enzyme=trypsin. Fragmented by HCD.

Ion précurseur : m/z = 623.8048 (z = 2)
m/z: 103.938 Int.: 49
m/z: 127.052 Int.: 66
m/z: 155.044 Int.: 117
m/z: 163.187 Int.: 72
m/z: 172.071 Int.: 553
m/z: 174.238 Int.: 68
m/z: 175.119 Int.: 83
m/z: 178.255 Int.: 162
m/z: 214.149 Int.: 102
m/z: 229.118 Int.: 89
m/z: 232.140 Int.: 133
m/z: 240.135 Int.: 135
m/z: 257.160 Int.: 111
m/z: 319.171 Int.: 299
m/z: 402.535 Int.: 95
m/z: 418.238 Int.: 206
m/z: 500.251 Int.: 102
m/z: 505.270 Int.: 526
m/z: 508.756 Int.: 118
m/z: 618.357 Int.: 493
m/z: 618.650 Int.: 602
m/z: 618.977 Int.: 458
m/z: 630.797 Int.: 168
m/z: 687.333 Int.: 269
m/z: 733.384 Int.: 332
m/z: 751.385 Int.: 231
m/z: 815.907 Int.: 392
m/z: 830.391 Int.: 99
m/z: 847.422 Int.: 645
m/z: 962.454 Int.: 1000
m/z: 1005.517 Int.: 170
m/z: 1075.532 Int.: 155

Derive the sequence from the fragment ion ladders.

Given a precursor m/z of 623.8048 and a charge of 2+, the neutral mass equals 1245.595 Da.

y series (read from the C-terminus; start 19.018, water plus a proton):
y1 175.119: +156.101 = R
y2 232.140: +57.021 = G
y3 319.171: +87.031 = S
y4 418.238: +99.067 = V
y5 505.270: +87.032 = S
y6 618.357: +113.087 = L/I
y7 733.384: +115.027 = D
y8 847.422: +114.038 = N
y9 962.454: +115.032 = D
y10 1075.532: +113.078 = L/I
From: last y ion; to: whole peptide (MH+); difference: 171.07 = possibly G + N

Result: <171.07>LDNDLSVSGR, incomplete where a mass is shown. Any L could be I.

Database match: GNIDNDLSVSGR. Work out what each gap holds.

171.07 = GN (calculated 171.064)
The peptide's calculated mass is 1245.595 Da.

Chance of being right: 0.99
Fragment matches: 155.044 is b2-NH3; 172.071 is b2; 175.119 is y1; 229.118 is internal ID; 232.140 is y2; 257.160 is a3; 319.171 is y3; 418.238 is y4; 505.270 is y5; 618.357 is y6; 733.384 is y7; 830.391 is y8-NH3; 847.422 is y8; 962.454 is y9; 1075.532 is y10